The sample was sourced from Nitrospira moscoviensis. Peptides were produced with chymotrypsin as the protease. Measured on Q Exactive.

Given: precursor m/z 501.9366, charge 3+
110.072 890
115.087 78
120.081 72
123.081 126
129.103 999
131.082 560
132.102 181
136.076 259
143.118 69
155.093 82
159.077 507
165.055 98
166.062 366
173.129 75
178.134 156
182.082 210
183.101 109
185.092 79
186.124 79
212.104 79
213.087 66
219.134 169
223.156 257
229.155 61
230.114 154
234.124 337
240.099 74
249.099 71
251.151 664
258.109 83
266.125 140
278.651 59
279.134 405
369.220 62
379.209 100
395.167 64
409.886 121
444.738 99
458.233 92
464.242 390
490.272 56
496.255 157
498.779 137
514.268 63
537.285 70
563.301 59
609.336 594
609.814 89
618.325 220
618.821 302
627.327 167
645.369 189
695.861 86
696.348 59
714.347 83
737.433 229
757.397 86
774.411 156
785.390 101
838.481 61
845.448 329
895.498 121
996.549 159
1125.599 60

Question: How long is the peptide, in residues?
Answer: The peptide has 13 residues.

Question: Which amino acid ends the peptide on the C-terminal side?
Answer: Tyrosine (Y).

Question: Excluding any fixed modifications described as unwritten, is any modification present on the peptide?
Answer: None to report.

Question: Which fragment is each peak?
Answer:
y1+ +Y 182.082
y4+ +RAS 496.255
y5+ +L 609.336
y6+ +K 737.433
y6++ 369.220
y7+ +T 838.481
y8+ +G 895.498
y9+ +T 996.549
y9++ 498.779
y10+ +E 1125.599
y10++ 563.301
y11++ +Q 627.327
y12++ +H 695.861
y12+++ 464.242
b2+ +LH 251.151
b3+ +Q 379.209
y11-H2O++ 618.325
y11-NH3++ 618.821
a2+ 223.156
internal HQE 395.167
Imm-H 110.072
Imm-Y 136.076

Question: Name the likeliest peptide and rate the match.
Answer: LHQETGTKLRASY, almost certain